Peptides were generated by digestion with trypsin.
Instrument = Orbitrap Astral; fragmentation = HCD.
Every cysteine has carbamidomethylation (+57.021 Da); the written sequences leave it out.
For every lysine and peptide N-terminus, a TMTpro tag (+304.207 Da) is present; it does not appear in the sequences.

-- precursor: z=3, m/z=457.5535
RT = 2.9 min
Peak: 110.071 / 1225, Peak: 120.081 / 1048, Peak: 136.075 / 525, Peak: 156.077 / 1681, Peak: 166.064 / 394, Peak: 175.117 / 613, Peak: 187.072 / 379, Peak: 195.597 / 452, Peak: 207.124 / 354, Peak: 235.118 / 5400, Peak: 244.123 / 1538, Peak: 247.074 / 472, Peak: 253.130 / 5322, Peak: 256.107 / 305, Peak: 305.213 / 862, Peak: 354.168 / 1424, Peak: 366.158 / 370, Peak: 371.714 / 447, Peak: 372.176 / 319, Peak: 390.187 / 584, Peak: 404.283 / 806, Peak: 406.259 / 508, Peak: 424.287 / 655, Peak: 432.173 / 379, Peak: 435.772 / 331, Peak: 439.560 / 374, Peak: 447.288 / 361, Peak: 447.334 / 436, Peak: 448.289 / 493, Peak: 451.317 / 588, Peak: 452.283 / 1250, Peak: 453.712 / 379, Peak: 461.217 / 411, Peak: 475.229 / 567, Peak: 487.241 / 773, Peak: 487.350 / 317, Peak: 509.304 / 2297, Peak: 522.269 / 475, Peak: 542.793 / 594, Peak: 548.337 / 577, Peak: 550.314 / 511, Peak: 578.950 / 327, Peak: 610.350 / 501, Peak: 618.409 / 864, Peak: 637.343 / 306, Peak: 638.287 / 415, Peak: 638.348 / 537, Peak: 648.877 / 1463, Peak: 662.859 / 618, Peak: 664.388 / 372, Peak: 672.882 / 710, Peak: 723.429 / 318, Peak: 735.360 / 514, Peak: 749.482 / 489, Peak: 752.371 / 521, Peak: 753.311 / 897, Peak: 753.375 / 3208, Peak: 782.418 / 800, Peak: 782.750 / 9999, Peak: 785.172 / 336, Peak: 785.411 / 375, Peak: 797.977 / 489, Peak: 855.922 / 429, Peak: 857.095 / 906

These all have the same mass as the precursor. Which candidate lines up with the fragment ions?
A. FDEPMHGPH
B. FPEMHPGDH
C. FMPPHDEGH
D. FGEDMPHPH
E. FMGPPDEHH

Candidate D. How many b and y ions does each candidate match? 3 for A, 3 for B, 2 for C, 10 for D and 3 for E.

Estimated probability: 0.99
Interpreted peaks:
ion	m/z
imm(H)	110.071
imm(F)	120.081
y1	156.077
y3++	195.597
y2-H2O	235.118
y4++	244.123
y2	253.130
cleaved tag	305.213
int(MPH)	366.158
y3-H2O	372.176
y3	390.187
a1	424.287
b1	452.283
y4	487.241
b2	509.304
a3	610.350
b3	638.348
b4-H2O	735.360
b4	753.375